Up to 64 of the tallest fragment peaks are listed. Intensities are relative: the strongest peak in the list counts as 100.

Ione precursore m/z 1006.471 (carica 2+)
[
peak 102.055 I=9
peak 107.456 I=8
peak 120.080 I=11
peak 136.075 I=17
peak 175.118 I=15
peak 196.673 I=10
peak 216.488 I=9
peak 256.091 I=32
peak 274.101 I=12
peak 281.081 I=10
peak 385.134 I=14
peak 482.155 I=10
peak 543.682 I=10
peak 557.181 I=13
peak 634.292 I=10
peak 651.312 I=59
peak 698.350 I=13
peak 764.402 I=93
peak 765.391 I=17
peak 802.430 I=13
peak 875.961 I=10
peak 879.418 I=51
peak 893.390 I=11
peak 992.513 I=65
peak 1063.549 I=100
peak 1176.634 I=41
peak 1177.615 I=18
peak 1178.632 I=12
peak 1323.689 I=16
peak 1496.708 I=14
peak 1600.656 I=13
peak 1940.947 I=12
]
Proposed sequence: DGTENGDFLALDLGGTNFR (firm)
Modified residues: none
Monoisotopic mass: 2010.9283 Da
From protein: Hexokinase-1 (HK1, P19367)
Precursor neutral mass: 2010.927 Da
Stretches of unproven order: D1-T3, E4-D7, G14-F18
Annotated peaks: 175.118 y1; 651.312 y6; 764.402 y7; 879.418 y8; 992.513 y9; 1063.549 y10; 1176.634 y11; 1323.689 y12; 274.101 b3; 634.292 y6-NH3; 256.091 b3-H2O; 385.134 b4-H2O; 557.181 b6-NH3; 102.055 immonium E; 120.080 immonium F

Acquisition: The sample originates from Homo sapiens. These are HCD spectra.